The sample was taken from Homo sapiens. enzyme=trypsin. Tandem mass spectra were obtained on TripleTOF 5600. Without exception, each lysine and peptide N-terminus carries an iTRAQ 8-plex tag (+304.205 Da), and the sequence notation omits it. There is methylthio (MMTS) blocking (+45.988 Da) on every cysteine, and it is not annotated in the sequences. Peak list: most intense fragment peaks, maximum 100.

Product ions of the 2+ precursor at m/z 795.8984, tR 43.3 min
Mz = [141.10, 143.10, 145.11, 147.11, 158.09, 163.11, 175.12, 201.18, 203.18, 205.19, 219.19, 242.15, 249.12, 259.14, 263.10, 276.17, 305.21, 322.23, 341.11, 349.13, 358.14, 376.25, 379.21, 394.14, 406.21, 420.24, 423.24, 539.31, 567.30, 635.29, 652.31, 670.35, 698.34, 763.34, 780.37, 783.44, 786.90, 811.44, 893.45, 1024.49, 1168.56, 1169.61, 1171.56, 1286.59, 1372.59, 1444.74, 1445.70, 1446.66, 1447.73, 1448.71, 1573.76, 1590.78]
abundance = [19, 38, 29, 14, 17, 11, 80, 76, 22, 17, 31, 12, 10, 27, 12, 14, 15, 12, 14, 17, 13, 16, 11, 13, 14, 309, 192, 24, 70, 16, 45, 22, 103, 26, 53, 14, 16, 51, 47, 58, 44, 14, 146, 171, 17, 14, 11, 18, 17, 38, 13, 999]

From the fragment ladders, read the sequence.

The precursor appears at m/z 795.8984 with charge 2+; its neutral mass is 1589.782 Da.

y ladder, read from the C-terminal end, beginning with water plus a proton (19.018):
y1 175.12: +156.10 = R
y2 276.17: +101.05 = T
y3 423.24: +147.07 = F
y 652.31: +229.07 = tentatively D + N, order unknown
y 780.37: +128.06 = Q
y 893.45: +113.08 = L/I
y 1024.49: +131.04 = M
y 1171.56: +147.07 = F
MH+ - last y ion: 419.23 = D with the terminal +304.21

We read the b series from the N-terminus, starting from a proton (1.007):
b1 420.24: +419.23 = D with the terminal +304.21
b2 567.30: +147.06 = F
b3 698.34: +131.04 = M
b4 811.44: +113.10 = L/I
b 1168.56: +357.12 = an open gap
Difference between MH+ less water and the last b ion: 404.22 = an open gap

Putting the steps together: DFMLQ(229.07 Da)FTR. This is not a full sequence. Mass does not tell L from I, so L stands for either.

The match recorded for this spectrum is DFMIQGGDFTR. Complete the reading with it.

- GGD: calculated 229.070, observed 229.07
Whole peptide: calculated 1589.781 Da, measured 1589.782.

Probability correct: 99%
Matched peaks: 420.24 [b1], 423.24 [y3], 1171.56 [y10], 698.34 [b3], 175.12 [y1], 567.30 [b2], 1024.49 [y9], 780.37 [y7], 811.44 [b4], 893.45 [y8], 652.31 [y6], 1168.56 [b8], 259.14 [y2-NH3], 763.34 [y7-NH3], 539.31 [a2], 670.35 [a3], 158.09 [y1-NH3], 635.29 [y6-NH3], 786.90 [prec-H2O^2], 305.21 [intact tag], 276.17 [y2], 783.44 [a4], 406.21 [y3-NH3], 358.14 [internal QGGD], 263.10 [internal DF], 242.15 [internal IQ], 249.12 [internal FT]